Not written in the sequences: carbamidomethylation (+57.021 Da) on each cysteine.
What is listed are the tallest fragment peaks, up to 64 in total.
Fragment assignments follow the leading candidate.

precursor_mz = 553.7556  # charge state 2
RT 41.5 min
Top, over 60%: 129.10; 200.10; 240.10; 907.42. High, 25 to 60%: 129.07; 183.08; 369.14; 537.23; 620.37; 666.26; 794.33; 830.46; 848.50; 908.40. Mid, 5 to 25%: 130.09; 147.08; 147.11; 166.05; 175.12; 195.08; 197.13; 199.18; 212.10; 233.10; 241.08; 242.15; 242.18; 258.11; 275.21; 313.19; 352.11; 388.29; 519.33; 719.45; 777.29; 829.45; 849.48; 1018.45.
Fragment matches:
200.10	b2
907.42	y7
794.33	y6
666.26	y5
537.23	y4
183.08	b2-NH3
175.12	y1
777.29	y6-NH3
1018.45	y8-NH3
313.19	b3
Proposed sequence: AQLQEACMR (confidence 0.99)
Cleavages seen: 5 of 8
Protein: Tripartite motif-containing protein 72 (Trim72, A0JPQ4)
Protein positions: 138-146
Organism: Rattus norvegicus
Observed mass: 1105.497 Da
Order taken from the database: A1-Q2, A6-M8

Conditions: organism=Rattus norvegicus. The protein sample was treated with trypsin for digestion. The mass spectrometer was Q Exactive.